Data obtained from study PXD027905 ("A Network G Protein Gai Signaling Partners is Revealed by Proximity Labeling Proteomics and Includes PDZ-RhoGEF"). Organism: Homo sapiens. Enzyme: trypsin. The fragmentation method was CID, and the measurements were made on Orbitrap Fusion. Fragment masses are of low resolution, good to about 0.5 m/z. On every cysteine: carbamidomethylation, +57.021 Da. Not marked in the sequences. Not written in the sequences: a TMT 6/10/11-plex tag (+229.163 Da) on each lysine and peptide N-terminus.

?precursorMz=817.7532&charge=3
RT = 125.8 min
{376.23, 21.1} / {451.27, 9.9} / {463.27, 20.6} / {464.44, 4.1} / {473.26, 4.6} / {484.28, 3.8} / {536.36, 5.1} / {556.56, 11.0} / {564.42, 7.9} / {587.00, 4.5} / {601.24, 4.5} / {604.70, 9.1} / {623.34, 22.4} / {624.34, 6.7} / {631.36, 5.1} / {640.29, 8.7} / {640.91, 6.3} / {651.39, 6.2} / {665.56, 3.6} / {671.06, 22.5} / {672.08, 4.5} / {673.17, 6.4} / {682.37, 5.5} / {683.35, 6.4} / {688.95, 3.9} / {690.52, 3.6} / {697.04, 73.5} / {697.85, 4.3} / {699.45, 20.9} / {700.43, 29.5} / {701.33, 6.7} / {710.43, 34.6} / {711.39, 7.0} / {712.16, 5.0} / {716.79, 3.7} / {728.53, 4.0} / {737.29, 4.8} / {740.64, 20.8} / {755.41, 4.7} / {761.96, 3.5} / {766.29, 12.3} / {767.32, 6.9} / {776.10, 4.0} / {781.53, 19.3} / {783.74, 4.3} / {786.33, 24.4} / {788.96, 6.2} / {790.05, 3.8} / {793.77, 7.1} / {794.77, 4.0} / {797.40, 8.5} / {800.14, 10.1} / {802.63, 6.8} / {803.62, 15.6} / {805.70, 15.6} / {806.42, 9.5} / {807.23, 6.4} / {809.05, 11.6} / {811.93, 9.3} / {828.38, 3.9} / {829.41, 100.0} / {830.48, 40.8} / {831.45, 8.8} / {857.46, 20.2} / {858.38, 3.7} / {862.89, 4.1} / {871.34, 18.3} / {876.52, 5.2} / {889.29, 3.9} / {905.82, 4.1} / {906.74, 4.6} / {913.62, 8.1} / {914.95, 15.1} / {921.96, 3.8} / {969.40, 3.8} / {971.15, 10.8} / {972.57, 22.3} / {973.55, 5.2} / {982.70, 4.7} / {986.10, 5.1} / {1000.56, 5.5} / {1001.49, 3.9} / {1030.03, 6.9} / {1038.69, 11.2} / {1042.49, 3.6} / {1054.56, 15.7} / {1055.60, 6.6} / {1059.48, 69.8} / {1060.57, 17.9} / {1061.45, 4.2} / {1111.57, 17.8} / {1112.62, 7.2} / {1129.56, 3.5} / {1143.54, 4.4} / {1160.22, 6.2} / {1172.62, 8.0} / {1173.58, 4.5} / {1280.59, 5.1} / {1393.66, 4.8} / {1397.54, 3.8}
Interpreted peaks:
376.23: y1
463.27: y2
623.34: y3
710.43: y4
857.46: y5
972.57: y6
1059.48: y7
1172.62: y8
671.06: y10^2
699.45: y11^2
876.52: y14^2
601.24: b3
700.43: b4
829.41: b5
1054.56: b7
1111.57: b8
604.70: b9^2
640.29: b10^2
697.04: b11^2
740.64: b12^2
871.34: b14^2
914.95: b15^2
1042.49: y7-17
682.37: b4-18
1038.69: b17^2 or y17-17^2
464.44: y2 isotope
624.34: y3 isotope
701.33: b4 isotope
711.39: y4 isotope
830.48: b5 isotope
858.38: y5 isotope
973.55: y6 isotope
1055.60: b7 isotope
1060.57: y7 isotope
1112.62: b8 isotope
1173.58: y8 isotope
Peptide call: EELVEPQGPAISDFSCSK - almost certain, 99%
Share of listed intensity explained: 63%
Bonds covered: 14 of 17
Species: Homo sapiens
Neutral mass: 2450.238 Da